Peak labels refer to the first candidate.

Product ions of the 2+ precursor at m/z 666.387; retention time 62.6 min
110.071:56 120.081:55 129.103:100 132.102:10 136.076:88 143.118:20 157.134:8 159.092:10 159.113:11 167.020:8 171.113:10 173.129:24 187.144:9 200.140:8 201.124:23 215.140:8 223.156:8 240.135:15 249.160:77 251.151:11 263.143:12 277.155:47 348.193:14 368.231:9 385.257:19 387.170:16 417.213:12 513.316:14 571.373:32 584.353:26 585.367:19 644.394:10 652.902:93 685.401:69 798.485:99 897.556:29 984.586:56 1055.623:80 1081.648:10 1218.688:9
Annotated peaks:
  132.102 y1+
  136.076 immonium Y
  187.144 int LT-CO
  215.140 int LT
  249.160 a2+
  277.155 b2+
  348.193 b3+
  368.231 y3-NH3+
  385.257 y3+
  417.213 b4-H2O+
  513.316 y4+
  584.353 y5+
  685.401 y6+
  798.485 y7+
  897.556 y8+
  984.586 y9+
  1055.623 y10+
  1218.688 y11+
Putative IDs:
  LYASVLTAQPRL (prob. 99%)
Mods: none; Molecular formula: C61H102N16O17; Calculated mass: 1330.7609 Da; Intensity explained: 55%; Organism: Homo sapiens; Observed mass: 1330.759 Da; Residues whose order the peaks leave open: P10-R11

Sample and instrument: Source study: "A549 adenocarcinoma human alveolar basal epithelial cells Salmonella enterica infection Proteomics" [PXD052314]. The study covers Escherichia coli and Homo sapiens. A549 cells infected with Salmonella enterica; MAPP proteasome-peptide isolation, proteasome pull-down and whole-cell extract; trypsin digestion for shotgun; label-free LC-MS/MS on Orbitrap Exploris 480. Experimental condition: strain: A549; material: cells. No enzymatic digestion preceded the measurement of these peptides. Fragment spectra were generated by HCD and measured on Orbitrap Exploris 480.